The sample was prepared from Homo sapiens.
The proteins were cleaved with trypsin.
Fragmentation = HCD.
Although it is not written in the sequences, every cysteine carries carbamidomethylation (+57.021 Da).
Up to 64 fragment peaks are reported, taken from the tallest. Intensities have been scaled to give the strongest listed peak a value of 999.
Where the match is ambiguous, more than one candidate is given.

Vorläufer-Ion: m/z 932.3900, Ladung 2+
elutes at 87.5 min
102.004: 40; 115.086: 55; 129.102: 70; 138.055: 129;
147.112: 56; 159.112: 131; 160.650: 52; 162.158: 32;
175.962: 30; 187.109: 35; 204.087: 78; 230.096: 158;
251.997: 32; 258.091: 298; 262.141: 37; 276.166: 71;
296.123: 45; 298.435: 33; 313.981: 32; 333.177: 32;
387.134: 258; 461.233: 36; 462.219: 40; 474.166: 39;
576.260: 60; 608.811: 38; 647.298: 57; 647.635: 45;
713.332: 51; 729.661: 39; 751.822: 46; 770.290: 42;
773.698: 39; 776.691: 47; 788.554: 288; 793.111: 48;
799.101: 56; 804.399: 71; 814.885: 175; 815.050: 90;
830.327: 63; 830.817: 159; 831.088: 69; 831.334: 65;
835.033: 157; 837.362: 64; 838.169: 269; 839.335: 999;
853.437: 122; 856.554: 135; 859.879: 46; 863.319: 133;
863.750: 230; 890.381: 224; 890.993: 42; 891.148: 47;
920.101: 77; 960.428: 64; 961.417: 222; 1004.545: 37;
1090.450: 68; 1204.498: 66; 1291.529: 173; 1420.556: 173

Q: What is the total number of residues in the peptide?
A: Number of residues: 17.

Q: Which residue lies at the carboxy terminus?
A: That is lysine (K).

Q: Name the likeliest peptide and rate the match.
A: SVPCESNEANEANEAN(deam)K [98%]

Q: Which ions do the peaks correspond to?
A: {"y1-H2O": 129.102, "y1": 147.112, "a2": 159.112, "b2": 187.109, "y2": 262.141, "y3": 333.177, "internal PCE": 387.134, "y4": 462.219, "internal PCES": 474.166, "y5": 576.260, "y6": 647.298, "y15-H2O^2": 830.327, "y15-NH3^2": 830.817, "y15^2": 839.335, "y8": 890.381, "y9": 961.417, "y10": 1090.450, "y11": 1204.498, "y12": 1291.529, "y13": 1420.556}

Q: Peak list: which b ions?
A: b2.